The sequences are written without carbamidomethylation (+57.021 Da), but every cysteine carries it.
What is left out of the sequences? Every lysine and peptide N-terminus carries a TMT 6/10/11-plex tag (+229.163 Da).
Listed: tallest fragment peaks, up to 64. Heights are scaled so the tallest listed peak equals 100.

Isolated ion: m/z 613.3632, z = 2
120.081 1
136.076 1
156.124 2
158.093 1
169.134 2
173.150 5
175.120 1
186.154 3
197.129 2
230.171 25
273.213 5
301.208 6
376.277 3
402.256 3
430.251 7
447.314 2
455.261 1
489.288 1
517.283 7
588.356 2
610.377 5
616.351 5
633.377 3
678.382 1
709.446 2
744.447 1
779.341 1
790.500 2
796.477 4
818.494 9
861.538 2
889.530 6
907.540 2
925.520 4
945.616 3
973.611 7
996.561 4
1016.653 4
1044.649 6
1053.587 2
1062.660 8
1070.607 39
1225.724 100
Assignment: AESVKAY
Posterior probability: 99%
Could also be: none close
PTMs: only the fixed ones
Theoretical neutral mass: 1224.7120 Da
Precursor mass error: -0.1 ppm
Share of listed intensity explained: 65%
Bond coverage: 6 of 6
Protein: OmpA family protein (H16_A0788, Q0KDI6)
Residues: 155-161
Precursor neutral mass: 1224.712 Da
Peptide ends: one end was not made by the enzyme
Ions assigned: {"Imm-Y": 136.08, "cleaved tag": 230.17, "a1": 273.21, "b1": 301.21, "a2": 402.26, "b2": 430.25, "a3": 489.29, "b3": 517.28, "a4": 588.36, "y3": 610.38, "b4": 616.35, "y4": 709.45, "y5": 796.48, "y6": 925.52, "a5": 945.62, "b5": 973.61, "a6": 1016.65, "b6": 1044.65, "precursor": 1225.72}

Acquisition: The sample comes from Cupriavidus necator H16. Cells lysed in urea or heated over a 30–100 °C gradient then lysed; tryptic digestion, TMT-10plex labelling for thermal profiling; nano-LC C18, 300 min gradient; Q Exactive positive mode, top-12 DDA HCD; MaxQuant search. The sample: strain: H16; material: cells. Digestion enzyme: trypsin. Measured on Q Exactive. Where isotope peaks gave a fragment's charge, it was converted to its singly charged m/z.